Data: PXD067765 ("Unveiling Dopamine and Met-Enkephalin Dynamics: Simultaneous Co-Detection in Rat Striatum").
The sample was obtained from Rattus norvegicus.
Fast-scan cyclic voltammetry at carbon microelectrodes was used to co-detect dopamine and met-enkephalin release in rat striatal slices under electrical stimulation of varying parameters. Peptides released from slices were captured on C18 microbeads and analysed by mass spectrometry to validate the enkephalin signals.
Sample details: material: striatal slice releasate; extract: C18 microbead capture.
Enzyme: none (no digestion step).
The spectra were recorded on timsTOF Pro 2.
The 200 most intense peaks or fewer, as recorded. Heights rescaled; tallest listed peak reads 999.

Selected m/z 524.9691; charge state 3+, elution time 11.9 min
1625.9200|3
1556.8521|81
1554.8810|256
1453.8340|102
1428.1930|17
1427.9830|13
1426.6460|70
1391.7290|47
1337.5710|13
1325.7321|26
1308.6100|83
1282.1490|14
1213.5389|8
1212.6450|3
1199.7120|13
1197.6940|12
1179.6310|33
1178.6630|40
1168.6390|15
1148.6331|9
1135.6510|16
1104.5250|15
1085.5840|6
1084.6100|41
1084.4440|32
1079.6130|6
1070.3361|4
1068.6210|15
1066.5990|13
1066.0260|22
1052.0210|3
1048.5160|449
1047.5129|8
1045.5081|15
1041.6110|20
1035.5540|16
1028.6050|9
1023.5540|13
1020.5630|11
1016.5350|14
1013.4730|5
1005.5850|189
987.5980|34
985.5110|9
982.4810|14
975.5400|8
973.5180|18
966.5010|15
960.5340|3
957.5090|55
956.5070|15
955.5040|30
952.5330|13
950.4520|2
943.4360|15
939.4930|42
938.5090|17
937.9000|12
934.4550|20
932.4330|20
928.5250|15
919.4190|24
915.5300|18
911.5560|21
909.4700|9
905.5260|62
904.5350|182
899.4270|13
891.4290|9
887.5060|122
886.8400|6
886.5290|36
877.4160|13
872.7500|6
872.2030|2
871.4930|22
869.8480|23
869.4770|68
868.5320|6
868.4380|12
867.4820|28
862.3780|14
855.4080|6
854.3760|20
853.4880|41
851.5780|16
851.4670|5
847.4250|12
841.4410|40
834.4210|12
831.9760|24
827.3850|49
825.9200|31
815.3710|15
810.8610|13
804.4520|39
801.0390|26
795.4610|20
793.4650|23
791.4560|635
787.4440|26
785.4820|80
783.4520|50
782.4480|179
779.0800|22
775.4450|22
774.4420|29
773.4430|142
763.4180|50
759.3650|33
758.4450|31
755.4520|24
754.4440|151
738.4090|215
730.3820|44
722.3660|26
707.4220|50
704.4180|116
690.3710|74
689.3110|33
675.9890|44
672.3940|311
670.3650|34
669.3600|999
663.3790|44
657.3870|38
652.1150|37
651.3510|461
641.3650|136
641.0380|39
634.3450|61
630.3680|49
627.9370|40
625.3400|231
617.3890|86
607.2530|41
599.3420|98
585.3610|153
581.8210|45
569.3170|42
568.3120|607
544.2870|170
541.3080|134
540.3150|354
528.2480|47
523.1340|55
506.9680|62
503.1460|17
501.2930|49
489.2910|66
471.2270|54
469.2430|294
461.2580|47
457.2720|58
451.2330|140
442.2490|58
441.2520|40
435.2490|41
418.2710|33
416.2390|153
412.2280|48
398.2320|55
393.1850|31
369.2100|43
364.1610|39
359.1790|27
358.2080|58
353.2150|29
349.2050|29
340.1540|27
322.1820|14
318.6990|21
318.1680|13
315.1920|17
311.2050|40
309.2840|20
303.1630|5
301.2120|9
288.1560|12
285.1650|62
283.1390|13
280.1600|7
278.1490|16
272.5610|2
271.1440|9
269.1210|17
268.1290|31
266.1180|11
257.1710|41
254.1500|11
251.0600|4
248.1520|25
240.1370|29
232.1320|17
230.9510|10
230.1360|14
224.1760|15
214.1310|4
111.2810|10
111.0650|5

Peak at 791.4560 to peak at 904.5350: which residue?
Delta = 113.0790; match: leucine or isoleucine (L/I) (residue mass 113.0841).

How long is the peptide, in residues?
The peptide has 14 residues.

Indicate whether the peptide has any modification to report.
No, none to report.

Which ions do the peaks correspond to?
248.15 = y2 +KT | 489.29 = y4 +IQ | 617.39 = y5 +K | 704.42 = y6 +S | 791.46 = y7 +S | 904.54 = y8 +I | 1005.59 = y9 +T | 285.17 = b2 +RQ | 469.24 = b4 +PS | 568.31 = b5 +V | 669.36 = b6 +T | 782.45 = b7 +I | 869.48 = b8 +S | 435.25 = b8++ | 1084.61 = b10 +SK | 1197.69 = b11 +I | 599.34 = b11++ | 1325.73 = b12 +Q | 663.38 = b12++ | 1453.83 = b13 +K | 358.21 = y3-H2O | 359.18 = y3-NH3 | 773.44 = y7-H2O | 886.53 = y8-H2O | 887.51 = y8-NH3 | 987.60 = y9-H2O | 268.13 = b2-NH3 | 451.23 = b4-H2O | 651.35 = b6-H2O | 851.47 = b8-H2O | 938.51 = b9-H2O | 939.49 = b9-NH3 | 1066.60 = b10-H2O | 257.17 = a2 | 441.25 = a4 | 540.32 = a5 | 641.37 = a6 | 754.44 = a7 | 288.16 = int SVT | 303.16 = int SSK | 416.24 = int ISSK | 457.27 = int SKIQ | 569.32 = b5 13C | 670.37 = b6 13C | 755.45 = a7 13C | 774.44 = y7-H2O 13C | 775.45 = y7-H2O 13C2 | 783.45 = b7 13C | 905.53 = y8 13C

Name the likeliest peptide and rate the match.
* RQPSVTISSKIQKT, probability 0.99

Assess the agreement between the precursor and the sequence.
That is an error of -8.9 ppm, since the calculated m/z is 524.9738.

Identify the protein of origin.
Neurofilament medium polypeptide (Nefm, P12839), residues 426 to 439.

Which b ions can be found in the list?
b2, b4, b5, b6, b7, b8, b10, b11, b12 and b13.